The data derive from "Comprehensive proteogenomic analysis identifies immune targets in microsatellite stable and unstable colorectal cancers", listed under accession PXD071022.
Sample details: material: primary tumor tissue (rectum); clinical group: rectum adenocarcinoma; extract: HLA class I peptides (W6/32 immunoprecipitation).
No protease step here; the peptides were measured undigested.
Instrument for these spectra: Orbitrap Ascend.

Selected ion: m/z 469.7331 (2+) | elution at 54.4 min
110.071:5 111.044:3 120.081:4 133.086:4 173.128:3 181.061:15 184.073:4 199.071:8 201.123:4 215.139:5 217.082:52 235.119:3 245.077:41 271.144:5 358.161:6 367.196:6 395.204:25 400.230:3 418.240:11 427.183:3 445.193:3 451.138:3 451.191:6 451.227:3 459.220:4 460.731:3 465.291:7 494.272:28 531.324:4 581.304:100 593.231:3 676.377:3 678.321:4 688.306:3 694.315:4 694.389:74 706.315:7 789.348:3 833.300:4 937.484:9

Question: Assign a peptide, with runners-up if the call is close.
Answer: {"DELSVGRY": "confident"}

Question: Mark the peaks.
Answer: 395.20 = y3, 494.27 = y4, 581.30 = y5, 694.39 = y6, 245.08 = b2, 358.16 = b3, 445.19 = b4, 676.38 = y6-H2O, 427.18 = b4-H2O, 217.08 = a2, 460.73 = precursor-H2O^2, 173.13 = internal LS-CO, 201.12 = internal LS, 400.23 = internal SVGR

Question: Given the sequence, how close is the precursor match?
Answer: Since the calculated m/z is 469.7325, the error works out to +1.2 ppm.